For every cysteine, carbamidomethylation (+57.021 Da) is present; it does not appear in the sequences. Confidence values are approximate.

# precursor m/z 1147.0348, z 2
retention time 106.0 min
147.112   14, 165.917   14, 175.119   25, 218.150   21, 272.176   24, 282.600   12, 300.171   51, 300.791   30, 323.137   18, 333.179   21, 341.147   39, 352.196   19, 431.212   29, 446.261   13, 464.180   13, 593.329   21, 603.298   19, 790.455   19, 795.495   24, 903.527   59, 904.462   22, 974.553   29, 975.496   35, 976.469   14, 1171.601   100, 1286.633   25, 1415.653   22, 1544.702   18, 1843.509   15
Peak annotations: 147.11 (y1+ +K), 218.15 (y2+ +A), 333.18 (y3+ +D), 446.26 (y4+ +I), 593.33 (y5+ +F), 904.46 (y8+ +SSH), 975.50 (y9+ +A), 1171.60 (y11+ +PV), 1286.63 (y12+ +D), 1415.65 (y13+ +E), 300.17 (b2+ +LW), 431.21 (b3+ +M), 603.30 (b5+ +AT), 272.18 (a2+)
Candidates, best first:
  LWMATM(ox)QEDPVASSHFIDAK | 99%
Formula: C101H153N25O32S2
Theoretical neutral mass: 2292.0555 Da
Mass error: -0.2 ppm
Cleavages seen: 13 of 19
Species: Rattus norvegicus
Measured neutral mass: 2292.055 Da
Residues whose order the peaks leave open: L1-W2, A4-T5, M6-Q7, P10-V11, S13-H15

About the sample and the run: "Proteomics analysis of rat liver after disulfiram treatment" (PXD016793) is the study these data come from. Organism: Rattus norvegicus. Recorded for this sample: strain: Sprague-Dawley; material: liver; treatment: none (standard diet alone); dose: 0 mg/kg body weight; medium: standard diet; time: 12 weeks. The peptides result from digestion with trypsin. Instrument: Q Exactive, HCD.